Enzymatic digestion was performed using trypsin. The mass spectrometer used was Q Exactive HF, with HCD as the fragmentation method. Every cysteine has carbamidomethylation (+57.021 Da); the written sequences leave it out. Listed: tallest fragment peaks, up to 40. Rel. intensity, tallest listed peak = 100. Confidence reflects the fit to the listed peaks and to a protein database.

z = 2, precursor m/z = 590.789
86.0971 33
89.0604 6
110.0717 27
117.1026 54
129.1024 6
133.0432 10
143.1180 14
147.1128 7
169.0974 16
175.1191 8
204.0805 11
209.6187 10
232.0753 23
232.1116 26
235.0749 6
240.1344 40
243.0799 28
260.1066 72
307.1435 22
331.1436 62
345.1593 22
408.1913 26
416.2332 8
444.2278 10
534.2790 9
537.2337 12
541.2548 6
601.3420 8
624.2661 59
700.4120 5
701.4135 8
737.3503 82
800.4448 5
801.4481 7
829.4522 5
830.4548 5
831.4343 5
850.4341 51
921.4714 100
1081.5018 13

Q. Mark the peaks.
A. 86.0971 imm(L/I), 129.1024 y1-H2O, 133.0432 imm(C(cam)), 147.1128 y1, 204.0805 int. CA-CO, 232.0753 int. CA, 232.1116 a2, 260.1066 b2, 307.1435 y2, 331.1436 b3, 345.1593 int. CAI, 408.1913 y3, 416.2332 a4, 444.2278 b4, 537.2337 y4, 541.2548 y9(2+), 624.2661 y5, 737.3503 y6, 850.4341 y7, 921.4714 y8, 1081.5018 y9

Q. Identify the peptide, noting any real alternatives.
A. VCAILSETCK (99%)
Another precursor seems to contribute: RGTQLMLHEVAGVGAAR (3+), giving 175.1191 y1, 601.3420 y7, 700.4120 y8, 800.4448 b7, 829.4522 y9